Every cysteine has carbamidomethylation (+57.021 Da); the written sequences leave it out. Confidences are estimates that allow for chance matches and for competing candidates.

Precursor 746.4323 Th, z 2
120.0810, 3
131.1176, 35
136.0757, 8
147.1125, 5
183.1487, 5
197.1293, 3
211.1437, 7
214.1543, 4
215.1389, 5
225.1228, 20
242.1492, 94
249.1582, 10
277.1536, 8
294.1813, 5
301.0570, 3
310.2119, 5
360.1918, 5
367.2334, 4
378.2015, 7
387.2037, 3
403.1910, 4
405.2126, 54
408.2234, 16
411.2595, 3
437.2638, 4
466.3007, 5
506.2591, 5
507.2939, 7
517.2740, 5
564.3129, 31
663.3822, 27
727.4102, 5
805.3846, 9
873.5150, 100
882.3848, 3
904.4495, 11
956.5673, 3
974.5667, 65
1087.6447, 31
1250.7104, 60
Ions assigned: 147.1125 is y1+; 294.1813 is y2+; 408.2234 is y3+; 507.2939 is y4+; 564.3129 is y5+; 663.3822 is y6+; 873.5150 is y8+; 437.2638 is y8++; 974.5667 is y9+; 1087.6447 is y10+; 1250.7104 is y11+; 242.1492 is b2+; 405.2126 is b3+; 277.1536 is y2-NH3+; 225.1228 is b2-NH3+; 387.2037 is b3-H2O+; 214.1543 is a2+; 183.1487 is PI-CO internal; 197.1293 is IT-H2O internal; 211.1437 is PI internal; 215.1389 is IT internal; 310.2119 is PIV internal; 360.1918 is YIT-H2O internal; 367.2334 is PIVG internal; 378.2015 is YIT internal; 411.2595 is TPIV internal; 466.3007 is PIVGV internal; 506.2591 is QYIT internal; 120.0810 is imm F; 136.0757 is imm Y
Candidates:
1. LQYITPIVGVNFK (confidence 99%)
Monoisotopic mass: 1490.8497 Da
Precursor mass error: +0.2 ppm
Backbone bonds with an ion: 10 of 12
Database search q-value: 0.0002
Source protein: Type IX secretion system membrane protein, PorP/SprF family (SAMN05444388_101236, A0A1M5G4C5)
Species: Flavobacterium johnsoniae

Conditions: The biological source of the sample is Flavobacterium johnsoniae. Sample conditions: strain: CJ1827 (streptomycin-resistant derivative of ATCC 17061); material: cell lysate; medium: Casitone Yeast Extract (CYE); extract: anti-GFP co-immunoprecipitation after DSSO cross-linking. Digestion: trypsin. Instrument = Q Exactive Plus. Charge deconvolution was applied to those fragments whose charge was readable.